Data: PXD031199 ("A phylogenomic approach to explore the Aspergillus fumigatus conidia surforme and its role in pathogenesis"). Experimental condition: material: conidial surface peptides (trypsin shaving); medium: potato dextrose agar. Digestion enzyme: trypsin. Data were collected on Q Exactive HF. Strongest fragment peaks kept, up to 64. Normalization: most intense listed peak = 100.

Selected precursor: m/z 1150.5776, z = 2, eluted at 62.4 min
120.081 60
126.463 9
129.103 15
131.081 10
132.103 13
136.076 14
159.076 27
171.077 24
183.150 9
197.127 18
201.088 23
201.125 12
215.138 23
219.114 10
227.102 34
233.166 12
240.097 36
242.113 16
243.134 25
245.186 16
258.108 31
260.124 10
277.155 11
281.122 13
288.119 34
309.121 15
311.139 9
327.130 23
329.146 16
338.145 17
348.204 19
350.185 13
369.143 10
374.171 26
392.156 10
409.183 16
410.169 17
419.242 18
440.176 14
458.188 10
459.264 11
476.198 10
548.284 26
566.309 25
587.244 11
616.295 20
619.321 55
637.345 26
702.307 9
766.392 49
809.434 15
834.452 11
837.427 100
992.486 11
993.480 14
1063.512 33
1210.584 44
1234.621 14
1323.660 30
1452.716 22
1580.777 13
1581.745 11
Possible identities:
#1 FAPIHAEAPEFIEQSTSAEIL 0.99
Formula: C105H158N24O34
Calculated monoisotopic mass: 2299.1372 Da
Precursor mass error: +1.5 ppm
Explained intensity: 55%
Measured neutral mass: 2299.141 Da
Peptide ends: one end was not made by the enzyme
Peak annotations: 837.427 (b8), 120.081 (immonium F), 619.321 (PIHAEA internal), 766.392 (b7), 1210.584 (b11), 288.119 (SAE internal), 1063.512 (b10), 1323.660 (b12), 548.284 (PIHAE internal), 374.171 (PEF internal), 637.345 (b6), 566.309 (b5), 1452.716 (b13), 616.295 (PEFIE internal), 348.204 (PIH internal), 419.242 (APIH internal), 338.145 (HAE internal), 409.183 (HAEA internal), 242.113 (TSA-H2O internal), 245.186 (y2), 809.434 (a8), 132.103 (y1), 1580.777 (b14), 260.124 (TSA internal), 219.114 (b2)